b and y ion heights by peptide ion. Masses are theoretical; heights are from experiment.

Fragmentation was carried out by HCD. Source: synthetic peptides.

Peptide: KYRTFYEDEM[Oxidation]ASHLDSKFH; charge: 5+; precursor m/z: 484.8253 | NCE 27
259.640,100 [y4++]
521.259,63 [y9++]
552.261,56 [b8++]
156.077,43 [y1+]
616.783,31 [b9++]
485.741,27 [y8++]
634.949,26 [b15+++]
594.777,21 [y10++]
442.225,17 [y7++]
494.748,16 [b7++]
303.145,15 [y2+]
478.210,12 [y12+++]
430.227,9 [b6++]
633.299,8 [y5+]
396.854,7 [y10+++]
518.272,6 [y4+]
431.240,5 [y3+]
558.912,5 [b13+++]
746.383,5 [y6+]
690.300,5 [b10++]
716.812,4 [y12++]
460.536,4 [b10+++]
439.868,3 [y11+++]
373.695,3 [y6++]
659.298,3 [y11++]
696.383,2 [b5+]
348.695,2 [b5++]
859.446,2 [b6+]
347.842,1 [y9+++]

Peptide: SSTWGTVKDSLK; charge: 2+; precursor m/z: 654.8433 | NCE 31
847.488,100 [y8+]
567.811,45 [y10++]
517.287,39 [y9++]
1033.568,33 [y9+]
147.113,23 [y1+]
347.229,21 [y3+]
790.467,19 [y7+]
590.351,18 [y5+]
611.327,14 [y11++]
689.419,13 [y6+]
462.256,13 [y4+]
1134.615,10 [y10+]
175.071,9 [b2+]
962.458,8 [b9+]
276.119,6 [b3+]
424.248,6 [y8++]
1049.490,5 [b10+]
260.197,4 [y2+]
1162.574,4 [b11+]
620.267,1 [b6+]
519.220,1 [b5+]
462.198,1 [b4+]
395.737,1 [y7++]
525.249,1 [b10++]
481.733,1 [b9++]

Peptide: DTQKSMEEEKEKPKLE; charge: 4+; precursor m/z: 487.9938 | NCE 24
578.298,100 [y14+++]
629.830,53 [y10++]
148.060,29 [y1+]
535.612,25 [y13+++]
217.082,23 [b2+]
565.309,21 [y9++]
611.980,18 [y15+++]
463.903,12 [y11+++]
486.292,11 [y4+]
560.267,9 [b5+]
601.305,9 [b15+++]
695.350,7 [y11++]
738.866,7 [y12++]
473.235,6 [b4+]
500.787,6 [y8++]
492.913,5 [y12+++]
420.222,5 [y10+++]
243.650,5 [y4++]
410.679,4 [b7++]

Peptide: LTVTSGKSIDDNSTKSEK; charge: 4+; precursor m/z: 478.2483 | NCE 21
565.951,100 [y16+++]
599.634,50 [y17+++]
532.929,29 [y15+++]
215.139,20 [b2+]
798.889,10 [y15++]
499.246,6 [y14+++]
748.365,6 [y14++]
397.206,3 [y7++]
512.233,3 [y9++]
454.720,3 [y8++]
470.235,3 [y13+++]
612.291,3 [y11++]
568.775,2 [y10++]
559.290,2 [b11++]
147.113,2 [y1+]
704.849,1 [y13++]
451.228,1 [y12+++]

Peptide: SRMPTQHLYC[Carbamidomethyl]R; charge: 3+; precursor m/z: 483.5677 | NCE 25
611.297,100 [y4+]
498.213,93 [y3+]
419.703,83 [b7++]
701.340,80 [b6+]
374.682,55 [y5++]
748.356,42 [y5+]
476.245,37 [b8++]
375.181,27 [b3+]
175.119,26 [y1+]
573.281,21 [b5+]
838.399,14 [b7+]
603.281,12 [y9++]
335.150,9 [y2+]
537.761,8 [y8++]
287.144,4 [b5++]
438.711,3 [y6++]
244.140,2 [b2+]
876.414,2 [y6+]
306.152,2 [y4++]

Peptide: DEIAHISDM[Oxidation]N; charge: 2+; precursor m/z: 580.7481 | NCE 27
245.077,100 [b2+]
133.061,97 [y1+]
1028.435,75 [b9+]
881.400,73 [b8+]
566.257,39 [b5+]
803.335,37 [y7+]
916.419,34 [y8+]
679.341,31 [b6+]
280.096,29 [y2+]
766.373,20 [b7+]
358.161,19 [b3+]
732.298,12 [y6+]
395.123,11 [y3+]
514.721,9 [b9++]
482.155,9 [y4+]
441.204,9 [b8++]
458.713,7 [y8++]
429.198,6 [b4+]
595.239,5 [y5+]